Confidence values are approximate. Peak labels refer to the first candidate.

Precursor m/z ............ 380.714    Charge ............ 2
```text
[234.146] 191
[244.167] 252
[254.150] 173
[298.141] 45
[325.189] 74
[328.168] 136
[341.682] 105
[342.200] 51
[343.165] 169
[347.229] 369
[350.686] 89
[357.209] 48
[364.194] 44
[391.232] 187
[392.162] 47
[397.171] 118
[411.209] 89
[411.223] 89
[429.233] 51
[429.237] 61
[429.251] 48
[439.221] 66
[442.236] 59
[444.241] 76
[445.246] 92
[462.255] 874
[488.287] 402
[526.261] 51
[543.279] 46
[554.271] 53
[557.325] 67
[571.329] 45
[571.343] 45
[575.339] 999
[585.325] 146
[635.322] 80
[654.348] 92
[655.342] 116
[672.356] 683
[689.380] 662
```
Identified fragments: y2+ = 234.15, internal LDL = 342.20, y3+ = 347.23, b4-NH3+ = 397.17, internal LDLS = 429.23, y4-H2O+ = 444.24, y4+ = 462.26, y5-H2O+ = 557.33, y5+ = 575.34, y6-NH3+ = 672.36, y6+ = 689.38
Ranking:
1. ANLDLSK (confident, 99%)
Chemical formula: C32H57N9O12
Monoisotopic mass: 759.4127 Da
Backbone bonds with an ion: 5 of 6
From protein: Phosphoenolpyruvate carboxykinase (ATP) (pckA, A0A5C6KYV7)
Species: Phocaeicola dorei

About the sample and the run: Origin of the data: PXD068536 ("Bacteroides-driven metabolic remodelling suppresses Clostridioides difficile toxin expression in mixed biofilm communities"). The sample is from Phocaeicola dorei CL02T00C15. The protease here was trypsin. The mass spectrometer was timsTOF Pro.